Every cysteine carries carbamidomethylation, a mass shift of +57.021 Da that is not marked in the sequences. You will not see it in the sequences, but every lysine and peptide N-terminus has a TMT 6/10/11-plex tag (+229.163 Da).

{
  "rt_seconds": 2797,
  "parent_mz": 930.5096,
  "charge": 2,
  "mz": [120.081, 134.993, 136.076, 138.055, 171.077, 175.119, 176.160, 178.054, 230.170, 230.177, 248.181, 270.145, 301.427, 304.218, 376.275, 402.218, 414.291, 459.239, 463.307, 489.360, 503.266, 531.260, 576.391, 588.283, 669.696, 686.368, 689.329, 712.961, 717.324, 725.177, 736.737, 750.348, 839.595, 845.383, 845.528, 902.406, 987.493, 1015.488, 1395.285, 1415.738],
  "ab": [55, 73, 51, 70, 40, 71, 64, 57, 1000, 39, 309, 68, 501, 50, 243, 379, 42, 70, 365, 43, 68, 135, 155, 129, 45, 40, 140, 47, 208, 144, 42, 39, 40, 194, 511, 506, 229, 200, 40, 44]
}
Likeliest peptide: GDEGEQGIP[Oxidation]GVISK
ID confidence: moderate
Precursor neutral mass: 1859.005 Da
Peak identities: 171.077 = int P[Oxidation]G, 230.170 = intact tag, 270.145 = int P[Oxidation]GV, 376.275 = y1+, 402.218 = b2+, 463.307 = y2+, 503.266 = a3+, 531.260 = b3+, 576.391 = y3+, 588.283 = b4+, 689.329 = a5+, 717.324 = b5+, 845.383 = b6+, 845.528 = y6+, 902.406 = b7+, 987.493 = a8+, 1015.488 = b8+

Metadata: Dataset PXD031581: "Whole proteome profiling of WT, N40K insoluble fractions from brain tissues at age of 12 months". The sample is from Mus musculus. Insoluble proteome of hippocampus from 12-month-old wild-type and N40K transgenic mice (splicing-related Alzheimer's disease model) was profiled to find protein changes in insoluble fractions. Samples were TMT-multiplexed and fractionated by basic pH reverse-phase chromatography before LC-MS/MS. Recorded for this sample: run type: fraction series; material: hippocampus; time: 12 months of age; extract: RIPA-insoluble fraction (8 M urea, 2% SDS); tmt mix: wild type and N40K transgenic; fraction: 32. Protease: trypsin. How were the spectra acquired? On Q Exactive HF, using HCD.